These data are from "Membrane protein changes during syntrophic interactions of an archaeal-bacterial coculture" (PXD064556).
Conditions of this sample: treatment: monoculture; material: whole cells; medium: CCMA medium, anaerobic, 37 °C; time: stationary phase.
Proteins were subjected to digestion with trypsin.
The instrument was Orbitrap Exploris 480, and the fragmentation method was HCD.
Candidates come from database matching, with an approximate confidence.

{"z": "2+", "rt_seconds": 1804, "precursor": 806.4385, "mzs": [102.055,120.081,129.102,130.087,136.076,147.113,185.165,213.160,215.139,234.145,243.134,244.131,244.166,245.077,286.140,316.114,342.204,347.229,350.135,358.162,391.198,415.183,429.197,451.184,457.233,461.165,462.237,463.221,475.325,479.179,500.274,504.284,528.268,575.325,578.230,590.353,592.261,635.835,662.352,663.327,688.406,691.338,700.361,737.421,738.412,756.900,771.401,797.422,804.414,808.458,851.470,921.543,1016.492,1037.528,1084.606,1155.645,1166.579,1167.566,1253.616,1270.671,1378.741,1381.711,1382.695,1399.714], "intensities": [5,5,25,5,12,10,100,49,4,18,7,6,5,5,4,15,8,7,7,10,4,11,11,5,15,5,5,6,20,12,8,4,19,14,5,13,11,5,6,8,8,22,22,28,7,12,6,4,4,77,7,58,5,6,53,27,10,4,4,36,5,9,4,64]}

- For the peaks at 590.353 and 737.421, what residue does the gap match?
  Taking the difference yields 147.068, in agreement with phenylalanine (F), residue mass 147.068.

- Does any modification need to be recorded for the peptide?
  No.

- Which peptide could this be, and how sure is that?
  1. VIEDAYIAFDKISK	0.99

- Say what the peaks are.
  y1 at 147.11, y2 at 234.15, y3 at 347.23, y4 at 475.33, y5 at 590.35, y6 at 737.42, y7 at 808.46, y8 at 921.54, y9 at 1084.61, y10 at 1155.65, y11 at 1270.67, y11^2 at 635.84, y12 at 1399.71, y12^2 at 700.36, y13^2 at 756.90, b2 at 213.16, b3 at 342.20, b4 at 457.23, b5 at 528.27, b6 at 691.34, b7 at 804.41, b12 at 1378.74, y1-H2O at 129.10, y1-NH3 at 130.09, y12-H2O at 1381.71, y12-NH3 at 1382.70, a2 at 185.17, a5 at 500.27, internal IE-CO at 215.14, internal IE at 243.13, internal DK at 244.13, internal ED at 245.08, internal EDA at 316.11, internal DAY at 350.14, internal IED at 358.16, internal FDK at 391.20, internal IEDA at 429.20, internal AFDK at 462.24, internal DAYI at 463.22, internal EDAY at 479.18, internal FDKI at 504.28, E immonium at 102.06, F immonium at 120.08, Y immonium at 136.08